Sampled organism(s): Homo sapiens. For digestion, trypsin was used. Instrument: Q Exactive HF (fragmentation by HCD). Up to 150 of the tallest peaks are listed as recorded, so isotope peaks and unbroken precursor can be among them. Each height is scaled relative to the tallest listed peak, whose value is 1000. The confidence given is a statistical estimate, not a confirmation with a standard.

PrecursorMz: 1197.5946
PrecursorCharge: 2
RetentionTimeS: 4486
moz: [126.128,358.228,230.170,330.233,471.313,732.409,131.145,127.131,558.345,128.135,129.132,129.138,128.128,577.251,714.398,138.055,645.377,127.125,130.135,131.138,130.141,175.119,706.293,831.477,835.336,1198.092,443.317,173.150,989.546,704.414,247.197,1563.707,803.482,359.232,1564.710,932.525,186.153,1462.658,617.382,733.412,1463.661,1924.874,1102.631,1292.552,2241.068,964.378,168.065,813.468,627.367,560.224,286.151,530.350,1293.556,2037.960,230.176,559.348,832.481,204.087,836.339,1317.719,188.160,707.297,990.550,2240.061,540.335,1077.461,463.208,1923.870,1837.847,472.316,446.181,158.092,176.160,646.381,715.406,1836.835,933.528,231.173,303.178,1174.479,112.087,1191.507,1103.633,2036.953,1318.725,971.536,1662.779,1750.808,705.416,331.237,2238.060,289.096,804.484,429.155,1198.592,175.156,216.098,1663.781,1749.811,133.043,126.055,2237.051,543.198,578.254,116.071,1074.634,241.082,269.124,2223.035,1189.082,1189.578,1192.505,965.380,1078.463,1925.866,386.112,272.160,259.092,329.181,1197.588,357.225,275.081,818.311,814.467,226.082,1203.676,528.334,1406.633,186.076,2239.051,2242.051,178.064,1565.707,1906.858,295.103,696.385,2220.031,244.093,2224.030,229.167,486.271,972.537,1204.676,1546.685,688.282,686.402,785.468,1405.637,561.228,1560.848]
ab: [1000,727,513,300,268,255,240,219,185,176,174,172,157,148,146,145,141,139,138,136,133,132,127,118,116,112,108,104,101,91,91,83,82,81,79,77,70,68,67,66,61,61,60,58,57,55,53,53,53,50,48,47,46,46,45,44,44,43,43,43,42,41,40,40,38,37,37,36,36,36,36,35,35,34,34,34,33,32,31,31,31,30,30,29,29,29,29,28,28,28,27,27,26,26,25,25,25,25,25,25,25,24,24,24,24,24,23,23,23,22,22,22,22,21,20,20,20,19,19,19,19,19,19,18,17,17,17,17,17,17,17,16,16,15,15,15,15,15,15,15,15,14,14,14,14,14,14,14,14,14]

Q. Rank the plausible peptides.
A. (+229.16)-QLSSSVTGLTNIEEENC(+57.02)QR (0.99)

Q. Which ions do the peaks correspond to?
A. Imm-R-NH3 (112.09), reporter (126.13), reporter (127.13), reporter (127.13), reporter (128.13), reporter (128.14), reporter (129.13), reporter (129.14), reporter (130.14), reporter (130.14), reporter (131.14), reporter (131.15), Imm-C(cam) (133.04), y(1)-NH3 (158.09), y(1) (175.12), int(TN) (216.10), int(EN-H2O) (226.08), intact tag (230.17), intact tag iso1 (231.17), int(EE-H2O) (241.08), int(EN) (244.09), int(EE) (259.09), int(TGL) (272.16), int(NC(+57.02)) (275.08), y(2)-NH3 (286.15), int(C(+57.02)Q) (289.10), y(2) (303.18), int(LTN) (329.18), a(1) (330.23), a(1) iso1 (331.24), b(1) (358.23), b(1) iso1 (359.23), a(2) (443.32), y(3)-NH3 (446.18), y(3) (463.21), b(2) (471.31), b(2) iso1 (472.32), a(3) (530.35), b(3)-H2O (540.34), b(3) (558.35), b(3) iso1 (559.35), y(4)-NH3 (560.22), y(4)-NH3 iso1 (561.23), y(4) (577.25), y(4) iso1 (578.25), a(4) (617.38), b(4)-H2O (627.37), b(4) (645.38), b(4) iso1 (646.38), y(5)-H2O (688.28), a(5) (704.41), a(5) iso1 (705.42), y(5) (706.29), y(5) iso1 (707.30), b(5)-H2O (714.40), b(5)-H2O iso1 (715.41), b(5) (732.41), b(5) iso1 (733.41), a(6) (803.48), a(6) iso1 (804.48), b(6)-H2O (813.47), b(6)-H2O iso1 (814.47), y(6)-NH3 (818.31), b(6) (831.48), b(6) iso1 (832.48), y(6) (835.34), y(6) iso1 (836.34), b(7) (932.53), b(7) iso1 (933.53), y(7) (964.38), y(7) iso1 (965.38), b(8)-H2O (971.54), b(8)-H2O iso1 (972.54), b(8) (989.55), b(8) iso1 (990.55), a(9) (1074.63), y(8) (1077.46), y(8) iso1 (1078.46), b(9) (1102.63), b(9) iso1 (1103.63), y(9)-NH3 (1174.48), p-NH3++ (1189.08), p-NH3++ iso1 (1189.58), y(9) (1191.51), y(9) iso1 (1192.51), p++ (1197.59), b(10) (1203.68), b(10) iso1 (1204.68), y(10) (1292.55), y(10) iso1 (1293.56), b(11) (1317.72), b(11) iso1 (1318.73), y(11) (1405.64), y(11) iso1 (1406.63), y(12) (1462.66), y(12) iso1 (1463.66), y(13)-NH3 (1546.69), y(13) (1563.71), y(13) iso1 (1564.71), y(13) iso2 (1565.71), y(14) (1662.78), y(14) iso1 (1663.78), y(15) (1749.81), y(15) iso1 (1750.81), y(16) (1836.84), y(16) iso1 (1837.85), y(17)-NH3 (1906.86), y(17) (1923.87), y(17) iso1 (1924.87), y(17) iso2 (1925.87), y(18) (2036.95), y(18) iso1 (2037.96)